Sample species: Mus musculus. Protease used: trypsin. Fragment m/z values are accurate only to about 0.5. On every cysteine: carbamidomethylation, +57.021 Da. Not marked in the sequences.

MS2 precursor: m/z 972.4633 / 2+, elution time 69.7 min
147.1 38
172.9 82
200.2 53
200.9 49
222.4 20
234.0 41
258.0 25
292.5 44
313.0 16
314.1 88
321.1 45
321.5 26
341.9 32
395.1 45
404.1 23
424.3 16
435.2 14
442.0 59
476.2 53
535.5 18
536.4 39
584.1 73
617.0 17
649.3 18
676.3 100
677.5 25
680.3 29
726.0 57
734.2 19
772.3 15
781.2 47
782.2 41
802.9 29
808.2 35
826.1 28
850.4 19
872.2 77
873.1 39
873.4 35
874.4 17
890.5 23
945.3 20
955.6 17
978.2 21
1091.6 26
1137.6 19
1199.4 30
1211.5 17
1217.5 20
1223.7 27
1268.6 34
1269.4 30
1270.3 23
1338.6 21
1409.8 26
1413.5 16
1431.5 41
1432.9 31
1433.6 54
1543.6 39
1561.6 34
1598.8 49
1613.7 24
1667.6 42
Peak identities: 147.1 -> y1, 172.9 -> a2, 200.9 -> b2, 234.0 -> y2, 314.1 -> b3, 321.1 -> y3, 676.3 -> b6, 734.2 -> y7, 872.2 -> y15^2+, 1137.6 -> y10, 1268.6 -> y11, 1269.4 -> y11 isotope, 1338.6 -> b11, 1413.5 -> y12-18, 1431.5 -> y12, 1613.7 -> y14-17
Best hit: AELAKYMCENQATISSK
Confidence: 99%
Modified residues: only the fixed ones | Formula: C81H134N22O29S2 | Monoisotopic mass: 1942.9128 Da | Explained intensity: 32% | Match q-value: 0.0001 | Protein match: Albumin (Alb, P07724) | Protein's organism: Mus musculus | Measured neutral mass: 1942.912 Da | Order not shown by the fragments: A1-E2, A4-K5, C8-N10, A12-I14